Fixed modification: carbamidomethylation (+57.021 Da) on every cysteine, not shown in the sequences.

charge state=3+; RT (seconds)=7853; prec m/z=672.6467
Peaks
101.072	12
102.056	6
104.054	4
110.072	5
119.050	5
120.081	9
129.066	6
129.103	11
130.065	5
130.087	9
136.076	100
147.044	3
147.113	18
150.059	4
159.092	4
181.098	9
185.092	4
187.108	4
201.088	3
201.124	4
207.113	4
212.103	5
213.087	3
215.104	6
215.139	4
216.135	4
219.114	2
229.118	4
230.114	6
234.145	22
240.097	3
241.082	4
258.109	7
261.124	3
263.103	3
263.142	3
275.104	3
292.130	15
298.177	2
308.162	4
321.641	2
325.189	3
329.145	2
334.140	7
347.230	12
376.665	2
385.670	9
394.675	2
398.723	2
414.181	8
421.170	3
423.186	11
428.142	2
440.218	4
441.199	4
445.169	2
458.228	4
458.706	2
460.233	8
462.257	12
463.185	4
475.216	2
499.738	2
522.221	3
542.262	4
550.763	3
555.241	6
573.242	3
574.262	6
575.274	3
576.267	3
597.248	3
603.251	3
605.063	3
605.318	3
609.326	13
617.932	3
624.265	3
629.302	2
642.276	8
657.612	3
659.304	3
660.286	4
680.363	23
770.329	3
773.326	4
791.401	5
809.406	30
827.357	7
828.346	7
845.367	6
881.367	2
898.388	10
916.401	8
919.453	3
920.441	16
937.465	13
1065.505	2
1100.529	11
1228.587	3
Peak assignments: 147.11: y1 +K; 234.15: y2 +S; 347.23: y3 +I; 462.26: y4 +D; 609.33: y5 +F; 680.36: y6 +A; 809.41: y7 +E; 937.47: y8 +Q; 1100.53: y9 +Y; 550.76: y9^2+; 1228.59: y11 +GA; 230.11: b2 +QT; 458.23: b4 +ID; 660.29: b6 +N(deam)S; 845.37: b8 +QG; 916.40: b9 +A; 129.10: y1-18; 130.09: y1-17; 216.14: y2-18; 791.40: y7-18; 919.45: y8-18; 920.44: y8-17; 460.23: y8-18^2+; 212.10: b2-18; 213.09: b2-17; 325.19: b3-18; 440.22: b4-18; 441.20: b4-17; 555.24: b5-18; 642.28: b6-18; 770.33: b7-18; 827.36: b8-18; 828.35: b8-17; 898.39: b9-18; 101.07: a1; 129.07: int(GA); 201.09: int(EA); 201.12: int(IS); 215.14: int(TI); 219.11: int(AF); 229.12: int(ID); 240.10: int(QE-18); 258.11: int(QE); 263.10: int(FD); 292.13: int(YQ); 329.15: int(QEA); 334.14: int(AFD); 421.17: int(YQE); 463.19: int(EAFD); 102.06: imm E; 120.08: imm F; 136.08: imm Y
Suggested sequence: QTIDN(deam)SQGAYQEAFDISK, tentative, 50% or QTIDNSQ(deam)GAYQEAFDISK, tentative, 45%

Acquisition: Derived from Homo sapiens. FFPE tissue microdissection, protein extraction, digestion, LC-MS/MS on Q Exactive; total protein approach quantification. Experimental condition: material: colorectal tissue, microdissected cells (FFPE); clinical group: adenoma. The protease used was trypsin. The spectra were recorded with HCD fragmentation.